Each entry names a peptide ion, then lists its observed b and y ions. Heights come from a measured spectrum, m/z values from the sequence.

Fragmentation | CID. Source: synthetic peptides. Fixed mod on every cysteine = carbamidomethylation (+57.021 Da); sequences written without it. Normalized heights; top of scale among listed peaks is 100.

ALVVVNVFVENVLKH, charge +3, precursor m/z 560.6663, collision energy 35
185.128	5	b(2)
199.132	1	y(3)^2
248.666	1	y(4)^2
284.172	4	y(2)
284.197	4	b(3)
305.687	1	y(5)^2
370.208	1	y(6)^2
383.265	2	b(4)
397.256	1	y(3)
419.743	1	y(7)^2
482.334	3	b(5)
493.277	1	y(8)^2
496.324	1	y(4)
542.811	21	y(9)^2
596.377	1	b(6)
599.833	4	y(10)^2
610.367	1	y(5)
649.367	15	y(11)^2
698.901	37	y(12)^2
739.410	1	y(6)
748.435	100	y(13)^2
762.961	5	b(14)^2
838.478	1	y(7)
1184.667	1	b(11)
1297.726	1	y(11)

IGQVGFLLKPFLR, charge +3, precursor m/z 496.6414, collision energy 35
171.113	4	b(2)
175.119	1	y(1)
218.139	1	y(3)^2
266.666	2	y(4)^2
288.203	1	y(2)
299.171	8	b(3)
330.713	2	y(5)^2
387.255	2	y(6)^2
398.240	5	b(4)
435.271	1	y(3)
443.797	4	y(7)^2
455.261	1	b(5)
478.800	8	b(9)^2
517.331	3	y(8)^2
527.326	1	b(10)^2
532.324	11	y(4)
545.842	42	y(9)^2
595.376	27	y(10)^2
600.861	1	b(11)^2
602.330	2	b(6)
657.403	1	b(12)^2
659.406	50	y(11)^2
660.419	9	y(5)
687.916	100	y(12)^2
715.414	1	b(7)
773.503	1	y(6)
828.498	2	b(8)
886.587	1	y(7)
956.593	1	b(9)
1033.656	1	y(8)
1090.677	1	y(9)
1189.746	1	y(10)
1200.714	1	b(11)

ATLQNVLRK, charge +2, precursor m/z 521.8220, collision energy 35
147.113	3	y(1)
173.092	12	b(2)
258.187	7	y(4)^2
286.176	7	b(3)
303.214	31	y(2)
315.208	12	y(5)^2
379.238	16	y(6)^2
414.235	14	b(4)
416.298	47	y(3)
435.780	100	y(7)^2
448.769	21	b(8)^2
486.303	45	y(8)^2
515.366	36	y(4)
528.278	3	b(5)
627.346	20	b(6)
629.409	77	y(5)
740.430	20	b(7)
757.468	51	y(6)
870.552	23	y(7)
896.531	71	b(8)
971.600	2	y(8)

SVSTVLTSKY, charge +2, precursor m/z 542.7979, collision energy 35
182.081	26	y(1)
187.108	5	b(2)
274.140	1	b(3)
310.176	5	y(2)
355.708	1	y(6)^2
375.187	1	b(4)
397.208	5	y(3)
406.232	1	y(7)^2
449.748	1	y(8)^2
452.261	39	b(9)^2
474.256	11	b(5)
498.256	7	y(4)
499.282	1	y(9)^2
587.340	14	b(6)
611.340	12	y(5)
688.388	4	b(7)
710.408	2	y(6)
775.420	13	b(8)
811.456	2	y(7)
898.488	19	y(8)
903.515	100	b(9)

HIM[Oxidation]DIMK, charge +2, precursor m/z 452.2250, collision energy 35
147.113	15	y(1)
251.150	63	b(2)
257.110	1	b(4)^2
278.153	15	y(2)
313.652	2	b(5)^2
379.172	1	b(6)^2
383.696	3	y(6)^2
391.237	64	y(3)
398.186	2	b(3)
506.264	3	y(4)
513.213	64	b(4)
626.297	30	b(5)
653.300	100	y(5)
757.337	50	b(6)
766.384	44	y(6)

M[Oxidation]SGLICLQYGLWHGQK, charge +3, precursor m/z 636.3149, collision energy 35
235.075	7	b(2)
235.130	7	y(4)^2
275.171	2	y(2)
292.096	5	b(3)
328.169	1	y(5)^2
332.193	5	y(3)
384.711	3	y(6)^2
405.180	4	b(4)
413.222	6	y(7)^2
469.252	6	y(4)
494.754	4	y(8)^2
518.264	4	b(5)
558.783	9	y(9)^2
615.325	100	y(10)^2
655.331	8	y(5)
678.295	7	b(6)
695.340	49	y(11)^2
751.882	66	y(12)^2
768.415	3	y(6)
788.376	4	b(13)^2
791.379	3	b(7)
808.424	16	y(13)^2
816.887	3	b(14)^2
825.437	12	y(7)
836.935	67	y(14)^2
880.451	21	y(15)^2
880.916	21	b(15)^2
919.438	2	b(8)
988.500	7	y(8)
1082.501	1	b(9)
1116.558	1	y(9)
1139.522	1	b(10)
1229.643	1	y(10)
1252.606	1	b(11)
1438.686	1	b(12)

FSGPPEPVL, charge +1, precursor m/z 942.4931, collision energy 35
292.129	1	b(3)
328.223	12	y(3)
389.182	1	b(4)
457.266	1	y(4)
486.235	1	b(5)
554.318	9	y(5)
615.277	79	b(6)
651.371	99	y(6)
708.393	81	y(7)
712.330	3	b(7)
795.425	4	y(8)
811.398	100	b(8)

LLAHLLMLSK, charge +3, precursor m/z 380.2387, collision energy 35
147.113	1	y(1)
174.118	1	y(3)^2
218.139	1	b(4)^2
227.175	8	b(2)
234.145	1	y(2)
239.638	1	y(4)^2
274.681	1	b(5)^2
296.180	1	y(5)^2
298.213	1	b(3)
331.223	2	b(6)^2
347.229	3	y(3)
352.722	2	y(6)^2
396.744	1	b(7)^2
435.271	2	b(4)
453.286	1	b(8)^2
456.770	100	y(8)^2
478.269	5	y(4)
496.802	4	b(9)^2
513.312	24	y(9)^2
548.355	1	b(5)
591.353	2	y(5)
661.440	1	b(6)
704.438	2	y(6)
792.480	1	b(7)
841.496	1	y(7)
905.564	1	b(8)
912.534	1	y(8)

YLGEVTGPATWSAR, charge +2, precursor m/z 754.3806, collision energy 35
246.156	1	y(2)
277.155	7	b(2)
333.188	6	y(3)
334.176	4	b(3)
394.706	1	y(7)^2
423.217	1	y(8)^2
463.219	12	b(4)
473.741	1	y(9)^2
519.267	14	y(4)
523.275	2	y(10)^2
562.287	16	b(5)
587.796	1	y(11)^2
616.307	9	y(12)^2
620.315	8	y(5)
663.335	15	b(6)
672.849	3	y(13)^2
691.352	2	y(6)
720.356	17	b(7)
788.405	49	y(7)
817.409	1	b(8)
845.426	79	y(8)
888.446	3	b(9)
946.474	100	y(9)
989.494	6	b(10)
1045.542	35	y(10)
1174.585	3	y(11)
1175.573	5	b(11)
1231.607	19	y(12)
1262.605	1	b(12)
1333.642	1	b(13)
1344.691	1	y(13)

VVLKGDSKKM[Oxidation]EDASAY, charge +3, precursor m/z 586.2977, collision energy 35
182.081	12	y(1)
199.144	3	b(2)
249.176	1	b(5)^2
253.118	6	y(2)
306.689	1	b(6)^2
312.228	1	b(3)
340.150	1	y(3)
350.205	1	b(7)^2
411.187	1	y(4)
414.253	2	b(8)^2
440.323	1	b(4)
465.697	1	y(8)^2
478.300	1	b(9)^2
497.345	1	b(5)
526.214	19	y(5)
529.745	1	y(9)^2
551.818	1	b(10)^2
573.261	10	y(10)^2
612.372	20	b(6)
616.339	2	b(11)^2
630.774	1	y(11)^2
655.257	1	y(6)
659.285	3	y(12)^2
673.853	4	b(12)^2
699.404	1	b(7)
709.371	9	b(13)^2
723.332	6	y(13)^2
752.887	25	b(14)^2
779.875	36	y(14)^2
788.406	100	b(15)^2
802.292	1	y(7)
827.499	1	b(8)
829.409	2	y(15)^2
930.387	1	y(8)
955.594	1	b(9)
1058.482	1	y(9)
1102.629	1	b(10)
1145.514	1	y(10)
1231.672	1	b(11)
1317.563	1	y(12)
1346.698	1	b(12)

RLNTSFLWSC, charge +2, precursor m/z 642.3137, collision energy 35
179.048	1	y(1)
266.081	48	y(2)
270.192	1	b(2)
286.661	1	b(5)^2
360.195	1	b(6)^2
384.235	2	b(3)
416.737	1	b(7)^2
452.160	42	y(3)
485.283	4	b(4)
509.777	4	b(8)^2
553.293	5	b(9)^2
565.244	17	y(4)
572.315	8	b(5)
712.312	6	y(5)
719.383	22	b(6)
799.344	2	y(6)
832.468	60	b(7)
900.392	2	y(7)
1014.435	1	y(8)
1018.547	100	b(8)
1105.579	26	b(9)
1127.519	1	y(9)